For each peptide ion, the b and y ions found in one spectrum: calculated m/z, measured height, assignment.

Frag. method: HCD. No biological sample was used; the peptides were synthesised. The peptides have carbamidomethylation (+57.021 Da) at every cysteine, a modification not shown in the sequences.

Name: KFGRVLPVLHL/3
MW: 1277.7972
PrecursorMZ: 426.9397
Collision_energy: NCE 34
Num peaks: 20
132.102 48 y(1)
245.150 1 b(4)(2+)
269.161 100 y(2)
276.171 2 b(2)
289.687 6 y(5)(2+)
351.227 10 b(6)(2+)
382.245 15 y(3)
399.753 21 b(7)(2+)
449.287 24 b(8)(2+)
481.313 3 y(4)
489.293 2 b(4)
502.324 14 y(9)(2+)
505.829 9 b(9)(2+)
574.359 4 b(10)(2+)
575.858 47 y(10)(2+)
578.366 15 y(5)
588.362 1 b(5)
701.446 5 b(6)
897.567 11 b(8)
1010.651 4 b(9)

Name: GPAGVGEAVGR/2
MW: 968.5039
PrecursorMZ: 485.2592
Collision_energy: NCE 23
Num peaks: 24
155.081 53 b(2)
175.119 3 y(1)
226.119 60 b(3)
232.140 19 y(2)
266.148 1 y(5)(2+)
283.140 32 b(4)
294.659 1 y(6)(2+)
331.209 9 y(3)
344.193 2 y(7)(2+)
372.704 1 y(8)(2+)
382.208 89 b(5)
402.246 17 y(4)
408.222 5 y(9)(2+)
439.230 6 b(6)
456.749 27 y(10)(2+)
531.289 11 y(5)
568.273 2 b(7)
588.310 100 y(6)
639.310 2 b(8)
687.378 15 y(7)
738.378 3 b(9)
744.400 34 y(8)
795.400 1 b(10)
815.437 23 y(9)

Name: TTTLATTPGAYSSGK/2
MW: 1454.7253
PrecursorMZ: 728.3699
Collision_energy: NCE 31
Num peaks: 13
147.113 8 y(1)
203.103 11 b(2)
204.134 7 y(2)
304.150 9 b(3)
378.198 14 y(4)
417.234 8 b(4)
488.271 7 b(5)
541.262 10 y(5)
766.373 100 y(8)
867.421 27 y(9)
968.468 48 y(10)
1039.505 43 y(11)
1152.589 11 y(12)